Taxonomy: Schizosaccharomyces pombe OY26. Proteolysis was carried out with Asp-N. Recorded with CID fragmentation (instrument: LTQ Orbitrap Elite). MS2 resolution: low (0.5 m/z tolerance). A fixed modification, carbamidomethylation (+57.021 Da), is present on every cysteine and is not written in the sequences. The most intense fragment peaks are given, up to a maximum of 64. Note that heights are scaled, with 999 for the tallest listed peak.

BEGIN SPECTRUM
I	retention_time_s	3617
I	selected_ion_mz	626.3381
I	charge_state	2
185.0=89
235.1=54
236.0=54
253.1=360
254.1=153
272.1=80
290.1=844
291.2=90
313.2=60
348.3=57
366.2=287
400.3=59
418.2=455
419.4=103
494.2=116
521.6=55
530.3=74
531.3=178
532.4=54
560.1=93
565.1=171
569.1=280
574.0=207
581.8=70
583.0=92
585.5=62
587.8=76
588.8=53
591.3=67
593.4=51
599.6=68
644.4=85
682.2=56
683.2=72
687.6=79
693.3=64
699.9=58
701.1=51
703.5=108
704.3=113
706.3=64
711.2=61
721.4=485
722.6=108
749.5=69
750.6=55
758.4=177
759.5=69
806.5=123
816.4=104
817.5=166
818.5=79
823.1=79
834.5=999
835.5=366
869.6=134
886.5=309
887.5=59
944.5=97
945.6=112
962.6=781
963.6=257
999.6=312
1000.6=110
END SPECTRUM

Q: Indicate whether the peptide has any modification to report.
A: None.

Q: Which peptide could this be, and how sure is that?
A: DHIQNLLKPSS (secure, 99%)

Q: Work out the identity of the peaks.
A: 235.1 is b2-18 | 236.0 is b2-17 | 253.1 is b2 | 272.1 is y3-18 | 290.1 is y3 | 366.2 is b3 | 400.3 is y4-18 | 418.2 is y4 | 419.4 is y4 iso1 | 494.2 is b4 | 531.3 is y5 | 532.4 is y5 iso1 | 569.1 is y10^2+ | 574.0 is b10^2+ | 591.3 is b5-17 | 644.4 is y6 | 704.3 is b6-17 | 721.4 is b6 | 722.6 is b6 iso1 | 758.4 is y7 | 759.5 is y7 iso1 | 806.5 is a7 | 816.4 is b7-18 | 817.5 is b7-17 | 818.5 is b7-17 iso1 | 834.5 is b7 | 835.5 is b7 iso1 | 886.5 is y8 | 887.5 is y8 iso1 | 944.5 is b8-18 | 945.6 is b8-17 | 962.6 is b8 | 963.6 is b8 iso1 | 999.6 is y9 | 1000.6 is y9 iso1

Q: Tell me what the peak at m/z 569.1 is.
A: m/z 569.1 = y10^2+; the last 10 residues (HIQNLLKPSS), charge 2+.

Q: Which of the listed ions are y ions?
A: y3, y4, y5, y6, y7, y8, y9 and y10.

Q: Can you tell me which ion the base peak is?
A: m/z 834.5 is labelled b7, which refers to the first 7 residues (DHIQNLL), charge 1+.

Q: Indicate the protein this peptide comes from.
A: Alpha-1,2-galactosyltransferase (gma12, Q09174), residues 365 to 375.